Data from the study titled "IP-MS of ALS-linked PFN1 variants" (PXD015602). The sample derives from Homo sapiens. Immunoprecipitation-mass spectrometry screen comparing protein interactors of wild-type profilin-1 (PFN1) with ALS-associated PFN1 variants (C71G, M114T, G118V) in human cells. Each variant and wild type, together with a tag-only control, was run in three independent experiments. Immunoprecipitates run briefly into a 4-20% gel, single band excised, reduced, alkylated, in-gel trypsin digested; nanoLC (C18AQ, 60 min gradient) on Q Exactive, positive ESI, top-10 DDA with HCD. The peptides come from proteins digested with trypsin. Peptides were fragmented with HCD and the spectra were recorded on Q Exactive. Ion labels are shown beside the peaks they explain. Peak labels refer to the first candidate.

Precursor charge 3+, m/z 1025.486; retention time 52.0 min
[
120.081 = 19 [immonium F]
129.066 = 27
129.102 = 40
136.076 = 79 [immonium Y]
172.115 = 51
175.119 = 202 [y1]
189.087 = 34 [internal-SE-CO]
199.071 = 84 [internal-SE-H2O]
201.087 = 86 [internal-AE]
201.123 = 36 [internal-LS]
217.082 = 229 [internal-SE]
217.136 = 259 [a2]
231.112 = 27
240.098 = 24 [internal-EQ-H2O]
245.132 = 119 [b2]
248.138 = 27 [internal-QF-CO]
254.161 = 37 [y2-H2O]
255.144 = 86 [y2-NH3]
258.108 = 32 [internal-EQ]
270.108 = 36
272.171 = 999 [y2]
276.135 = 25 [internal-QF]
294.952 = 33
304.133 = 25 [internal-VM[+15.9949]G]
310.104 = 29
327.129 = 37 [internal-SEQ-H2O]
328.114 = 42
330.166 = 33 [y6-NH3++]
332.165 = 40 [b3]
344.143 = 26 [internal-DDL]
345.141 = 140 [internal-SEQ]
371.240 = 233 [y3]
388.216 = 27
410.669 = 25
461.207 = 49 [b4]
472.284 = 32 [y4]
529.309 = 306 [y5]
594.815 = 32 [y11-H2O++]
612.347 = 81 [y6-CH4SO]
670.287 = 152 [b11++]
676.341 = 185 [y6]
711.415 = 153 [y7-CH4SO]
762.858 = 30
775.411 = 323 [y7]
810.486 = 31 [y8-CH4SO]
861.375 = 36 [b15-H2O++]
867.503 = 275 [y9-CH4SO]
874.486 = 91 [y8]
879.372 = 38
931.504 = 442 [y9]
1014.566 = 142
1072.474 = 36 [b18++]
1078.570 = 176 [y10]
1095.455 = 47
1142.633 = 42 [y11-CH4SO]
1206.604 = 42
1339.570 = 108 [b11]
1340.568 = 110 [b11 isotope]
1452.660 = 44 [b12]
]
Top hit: MLSELKDEYDDLAESEQFGVVM[+15.9949]GTVPR
Confidence: 99%
Close rivals: n/a
Mods: oxidation on M22
Molecular formula: C132H208N32O48S2
Calculated mass: 3073.4260 Da
Intensity explained: 90%
Cleavages seen: 15 of 26
From protein: Protein diaphanous homolog 1 (DIAPH1, O60610)
Precursor neutral mass: 3073.436 Da